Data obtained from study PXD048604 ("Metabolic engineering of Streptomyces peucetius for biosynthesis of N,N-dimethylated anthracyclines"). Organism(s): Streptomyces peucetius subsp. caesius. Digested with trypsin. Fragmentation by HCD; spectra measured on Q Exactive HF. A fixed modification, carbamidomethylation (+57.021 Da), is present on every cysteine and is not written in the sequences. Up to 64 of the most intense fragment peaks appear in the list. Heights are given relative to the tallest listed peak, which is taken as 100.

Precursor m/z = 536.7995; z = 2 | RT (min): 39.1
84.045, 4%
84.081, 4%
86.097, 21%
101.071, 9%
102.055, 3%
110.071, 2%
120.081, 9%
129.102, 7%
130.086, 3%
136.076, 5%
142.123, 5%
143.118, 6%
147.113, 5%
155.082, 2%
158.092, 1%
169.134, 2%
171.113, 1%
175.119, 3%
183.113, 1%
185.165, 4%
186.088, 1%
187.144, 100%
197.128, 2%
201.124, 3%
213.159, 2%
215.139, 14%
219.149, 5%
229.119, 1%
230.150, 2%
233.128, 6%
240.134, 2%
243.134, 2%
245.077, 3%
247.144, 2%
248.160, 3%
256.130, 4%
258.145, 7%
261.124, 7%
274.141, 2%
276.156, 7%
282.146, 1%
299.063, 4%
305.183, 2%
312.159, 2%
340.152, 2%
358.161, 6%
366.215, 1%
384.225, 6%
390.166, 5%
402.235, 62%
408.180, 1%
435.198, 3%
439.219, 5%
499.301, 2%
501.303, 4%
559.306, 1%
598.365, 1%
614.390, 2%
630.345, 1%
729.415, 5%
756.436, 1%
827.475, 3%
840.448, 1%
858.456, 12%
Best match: TIEDLVPGTK
Match confidence: 98%
Chemical formula: C47H81N11O17
Calculated mass: 1071.5812 Da
Neutral mass: 1071.584 Da
Order not shown by the fragments: T1-I2
Assignments:
187.144  a2
402.235  y4
86.097  immonium L/I
215.139  b2
858.456  y8
129.102  y1-H2O
384.225  y4-H2O
358.161  IED internal
147.113  y1
729.415  y7
256.130  PGT internal
84.045  immonium E-H2O
84.081  immonium K-NH3
501.303  y5
185.165  LV-CO internal
248.160  y2
102.055  immonium E
130.086  y1-NH3
245.077  ED internal
201.124  DL-CO internal
614.390  y6
197.128  b2-H2O
305.183  y3
340.152  IED-H2O internal
230.150  y2-H2O
155.082  PG internal
213.159  LV internal
243.134  IE internal
229.119  DL internal
840.448  y8-H2O